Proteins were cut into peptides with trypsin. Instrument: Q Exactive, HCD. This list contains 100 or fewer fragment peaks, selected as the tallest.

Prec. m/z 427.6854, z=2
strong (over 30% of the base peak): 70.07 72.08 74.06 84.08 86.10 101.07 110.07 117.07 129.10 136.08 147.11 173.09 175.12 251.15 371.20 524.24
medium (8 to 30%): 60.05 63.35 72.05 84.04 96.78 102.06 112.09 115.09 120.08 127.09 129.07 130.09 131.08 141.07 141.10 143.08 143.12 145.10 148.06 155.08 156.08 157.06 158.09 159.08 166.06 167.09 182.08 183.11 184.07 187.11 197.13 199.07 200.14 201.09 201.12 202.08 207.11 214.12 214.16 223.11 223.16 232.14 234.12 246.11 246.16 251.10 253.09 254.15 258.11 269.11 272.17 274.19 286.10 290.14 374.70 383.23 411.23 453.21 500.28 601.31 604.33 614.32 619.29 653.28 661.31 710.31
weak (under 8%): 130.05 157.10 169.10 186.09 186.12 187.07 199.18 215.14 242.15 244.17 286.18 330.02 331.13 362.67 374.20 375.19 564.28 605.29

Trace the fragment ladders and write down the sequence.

A precursor at m/z 427.6854 with charge 2+ means a neutral mass of 853.356 Da.

y ions read from the C-terminal end; the starting point is water plus a proton (19.018):
y1 175.12: +156.10 = R
y2 290.14: +115.02 = D
y3 453.21: +163.07 = Y
y4 524.24: +71.03 = A
y5 653.28: +129.04 = E
y6 710.31: +57.03 = G
The last y ion falls 144.05 short of MH+, which corresponds to S with the terminal +57.02

Take a proton (1.007) as the start and read the b series from the N-terminus:
b2 202.08: +201.07 = possibly N + S (order not shown)
b3 331.13: +129.05 = E

For the matched peptide, [Carbamidomethyl]-SGEAYDR, the calculated mass is 853.357 Da.

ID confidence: 0.85
Assignments: y1+ (175.12); y4+ (524.24); a1+ (117.07); immonium Y (136.08); immonium E (102.06); y3+ (453.21); y5+ (653.28); immonium E-H2O (84.04); b2-H2O+ (184.07); immonium S (60.05); y6+ (710.31); b2+ (202.08); y1-NH3+ (158.09); y2+ (290.14); immonium R-NH3 (112.09); b3+ (331.13)